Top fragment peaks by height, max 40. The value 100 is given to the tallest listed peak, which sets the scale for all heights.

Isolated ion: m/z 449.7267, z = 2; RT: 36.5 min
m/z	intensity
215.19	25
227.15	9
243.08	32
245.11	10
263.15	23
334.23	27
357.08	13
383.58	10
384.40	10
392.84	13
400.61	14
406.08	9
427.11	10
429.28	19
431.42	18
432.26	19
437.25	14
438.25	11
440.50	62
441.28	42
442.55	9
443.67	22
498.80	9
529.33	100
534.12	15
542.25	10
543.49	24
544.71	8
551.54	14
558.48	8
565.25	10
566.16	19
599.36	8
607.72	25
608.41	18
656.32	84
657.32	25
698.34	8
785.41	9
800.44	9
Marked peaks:
656.32 y5
440.50 parent-H2O(2+)
243.08 b2
657.32 y5 isotope
215.19 a2
429.28 y3
357.08 b3
542.25 y4
785.41 y6
Match: LENLC(cam)HL
Match confidence: high
Alternatives: -
Modifications: carbamidomethylation on C5
Formula: C38H63N11O12S
Calculated monoisotopic mass: 897.4378 Da
Protein's organism: Homo sapiens
Peptide ends: one end was not made by the enzyme
Residues whose order the peaks leave open: C5-L7

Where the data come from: The sample was obtained from Homo sapiens. The sample: method: Orbitrap Fusion Lumos, chymotrypsin digest, CID. Proteins were subjected to digestion with chymotrypsin. The data were collected using CID fragmentation. Fragment masses are of low resolution, good to about 0.5 m/z.